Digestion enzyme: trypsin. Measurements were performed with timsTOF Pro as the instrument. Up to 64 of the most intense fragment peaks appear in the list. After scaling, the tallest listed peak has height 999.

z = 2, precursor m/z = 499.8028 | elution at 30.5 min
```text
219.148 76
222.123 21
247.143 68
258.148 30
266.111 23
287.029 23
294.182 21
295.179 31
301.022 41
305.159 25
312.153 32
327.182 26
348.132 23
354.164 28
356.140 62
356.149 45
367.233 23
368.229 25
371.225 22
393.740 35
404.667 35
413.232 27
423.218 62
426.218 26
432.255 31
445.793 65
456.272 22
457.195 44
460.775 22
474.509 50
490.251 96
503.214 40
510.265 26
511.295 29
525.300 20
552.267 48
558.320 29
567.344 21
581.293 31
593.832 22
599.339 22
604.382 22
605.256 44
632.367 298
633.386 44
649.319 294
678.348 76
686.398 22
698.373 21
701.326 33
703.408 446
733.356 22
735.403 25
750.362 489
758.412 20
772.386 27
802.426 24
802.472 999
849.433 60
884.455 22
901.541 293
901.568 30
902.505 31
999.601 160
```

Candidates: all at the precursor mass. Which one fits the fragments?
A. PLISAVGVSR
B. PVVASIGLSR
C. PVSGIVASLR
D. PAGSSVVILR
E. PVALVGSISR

B: PVVASIGLSR. Totals of matched b and y ions: 1 for A, 7 for B, 2 for C, 1 for D and 2 for E.

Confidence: 0.99
Peak labels:
  432.255 y4
  632.367 y6
  703.408 y7
  802.472 y8
  901.541 y9
  367.233 b4
  567.344 b6
  371.225 internal VASI